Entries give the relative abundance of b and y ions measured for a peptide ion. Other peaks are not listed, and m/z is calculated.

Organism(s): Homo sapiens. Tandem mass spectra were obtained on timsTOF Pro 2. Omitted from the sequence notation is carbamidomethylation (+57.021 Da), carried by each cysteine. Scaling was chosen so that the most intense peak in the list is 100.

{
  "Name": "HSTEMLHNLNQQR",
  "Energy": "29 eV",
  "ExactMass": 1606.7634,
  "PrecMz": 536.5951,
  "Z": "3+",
  "mz_values": [772.406, 658.363, 455.236, 699.313, 586.229, 692.344, 475.711, 545.279, 511.778, 735.860, 418.690, 455.188, 909.465, 577.298, 225.098, 653.304, 589.275, 431.236, 641.820, 532.253, 836.372, 303.178, 1022.549, 1153.589, 1282.632],
  "intensity_values": [100, 90, 87, 81, 79, 70, 69, 64, 63, 58, 48, 36, 32, 28, 27, 26, 23, 22, 21, 20, 13, 10, 9, 9, 4],
  "annotation": ["y6", "y5", "y7++", "b6", "b5", "y11++", "b8++", "y4", "y8++", "y12++", "b7++", "b4", "y7", "y9++", "b2", "b11++", "b10++", "y3", "y10++", "b9++", "b7", "y2", "y8", "y9", "y10"]
}

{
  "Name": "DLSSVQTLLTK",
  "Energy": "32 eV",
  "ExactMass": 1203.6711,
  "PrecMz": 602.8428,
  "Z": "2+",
  "mz_values": [229.118, 575.376, 889.535, 703.435, 802.503, 316.150, 844.441, 248.160, 474.329, 361.245, 976.567, 403.182, 731.357, 630.309],
  "intensity_values": [100, 68, 68, 64, 43, 40, 38, 36, 34, 33, 31, 25, 22, 6],
  "annotation": ["b2", "y5", "y8", "y6", "y7", "b3", "b8", "y2", "y4", "y3", "y9", "b4", "b7", "b6"]
}

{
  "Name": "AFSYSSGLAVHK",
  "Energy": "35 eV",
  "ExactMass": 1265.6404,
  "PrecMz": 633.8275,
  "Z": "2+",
  "mz_values": [284.172, 798.447, 383.240, 454.277, 624.383, 961.510, 219.113, 306.145, 711.415, 1048.542, 1195.611],
  "intensity_values": [100, 82, 77, 66, 65, 49, 48, 47, 31, 31, 14],
  "annotation": ["y2", "y8", "y3", "y4", "y6", "y9", "b2", "b3", "y7", "y10", "y11"]
}

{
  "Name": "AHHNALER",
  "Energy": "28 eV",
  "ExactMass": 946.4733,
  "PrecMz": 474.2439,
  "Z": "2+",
  "mz_values": [739.385, 209.103, 602.326, 488.283, 346.162, 304.162, 531.242, 417.246, 644.326],
  "intensity_values": [100, 85, 85, 46, 35, 30, 25, 24, 14],
  "annotation": ["y6", "b2", "y5", "y4", "b3", "y2", "b5", "y3", "b6"]
}

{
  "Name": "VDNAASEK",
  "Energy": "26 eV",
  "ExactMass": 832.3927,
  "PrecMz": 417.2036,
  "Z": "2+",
  "mz_values": [734.332, 619.305, 363.187, 434.225, 329.146, 505.262],
  "intensity_values": [100, 96, 79, 63, 46, 46],
  "annotation": ["y7", "y6", "y3", "y4", "b3", "y5"]
}

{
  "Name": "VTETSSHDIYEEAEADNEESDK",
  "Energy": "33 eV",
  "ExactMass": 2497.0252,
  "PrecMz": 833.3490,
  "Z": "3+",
  "mz_values": [201.123, 731.820, 947.385, 696.302, 796.342, 946.395, 721.300, 418.667, 618.747, 1075.438, 631.780, 1199.986, 485.727, 764.800, 478.214, 518.707, 821.342, 1236.486, 683.268, 607.257, 907.364, 1084.941, 1010.916, 1107.444, 831.860, 1118.954, 454.186, 1133.511, 567.259, 970.448, 431.214, 554.225, 857.364, 349.172, 836.327, 889.374, 1036.406],
  "intensity_values": [100, 87, 69, 64, 60, 57, 52, 51, 51, 50, 48, 48, 43, 43, 40, 39, 39, 39, 39, 38, 37, 33, 32, 28, 27, 24, 23, 22, 21, 21, 19, 19, 13, 9, 9, 9, 9],
  "annotation": ["b2", "b13++", "y16++", "b12++", "b14++", "b17++", "y6", "y7++", "y11++", "b19++", "b11++", "y21++", "b9++", "y13++", "y4", "y9++", "y14++", "y11", "y12++", "y5", "y8", "y19++", "b18++", "y10", "b15++", "b20++", "y8++", "b10", "b10++", "b9", "b4", "y10++", "b8", "y3", "y7", "b16++", "y9"]
}

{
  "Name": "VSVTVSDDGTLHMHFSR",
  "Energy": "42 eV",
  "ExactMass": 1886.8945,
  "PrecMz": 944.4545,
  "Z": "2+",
  "mz_values": [546.278, 1315.585, 677.319, 1200.558, 688.351],
  "intensity_values": [100, 90, 57, 57, 29],
  "annotation": ["y4", "y11", "y5", "y10", "b7"]
}

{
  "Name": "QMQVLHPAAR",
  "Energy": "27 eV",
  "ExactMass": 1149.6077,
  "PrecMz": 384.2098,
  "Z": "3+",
  "mz_values": [414.246, 551.305, 276.156, 317.193, 260.106, 246.156, 763.457, 664.389, 388.165],
  "intensity_values": [100, 21, 20, 12, 9, 8, 5, 4, 3],
  "annotation": ["y4", "y5", "y5++", "y3", "b2", "y2", "y7", "y6", "b3"]
}

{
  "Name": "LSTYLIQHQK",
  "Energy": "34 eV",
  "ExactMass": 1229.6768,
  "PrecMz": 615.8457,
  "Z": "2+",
  "mz_values": [653.373, 412.230, 766.457, 540.289, 929.520, 1030.568, 1117.600, 275.171],
  "intensity_values": [100, 74, 67, 37, 37, 31, 30, 25],
  "annotation": ["y5", "y3", "y6", "y4", "y7", "y8", "y9", "y2"]
}

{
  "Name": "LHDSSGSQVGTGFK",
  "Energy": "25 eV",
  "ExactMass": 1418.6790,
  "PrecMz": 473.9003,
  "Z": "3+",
  "mz_values": [509.272, 608.340, 251.150, 812.353, 351.203, 453.209, 736.399, 684.295, 597.263, 452.250, 540.241, 823.431],
  "intensity_values": [100, 74, 46, 46, 44, 44, 40, 38, 33, 9, 9, 9],
  "annotation": ["y5", "y6", "b2", "b8", "y3", "b4", "y7", "b7", "b6", "y4", "b5", "y8"]
}

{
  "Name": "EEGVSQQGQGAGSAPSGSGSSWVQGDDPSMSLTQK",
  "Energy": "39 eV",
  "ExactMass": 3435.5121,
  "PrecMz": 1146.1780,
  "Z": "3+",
  "mz_values": [376.219, 653.801, 815.353, 891.460, 1111.505, 489.303, 1071.470, 1075.987, 1006.487, 576.335, 502.214, 703.335, 955.433, 1178.536, 1215.524, 1306.594],
  "intensity_values": [100, 79, 55, 54, 47, 36, 36, 33, 32, 29, 28, 28, 26, 13, 13, 13],
  "annotation": ["y3", "y12++", "b8", "y8", "y22++", "y4", "b11", "y21++", "y9", "y5", "b5", "y13++", "y18++", "y11", "b13", "y12"]
}

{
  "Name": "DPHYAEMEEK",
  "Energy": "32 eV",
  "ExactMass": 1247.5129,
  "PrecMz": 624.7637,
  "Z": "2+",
  "mz_values": [276.155, 405.198, 536.238, 899.382, 844.329, 713.289, 584.246, 1036.440, 736.318, 350.146, 513.209, 665.281],
  "intensity_values": [100, 82, 82, 82, 78, 72, 67, 67, 63, 54, 36, 19],
  "annotation": ["y2", "y3", "y4", "y7", "b7", "b6", "b5", "y8", "y6", "b3", "b4", "y5"]
}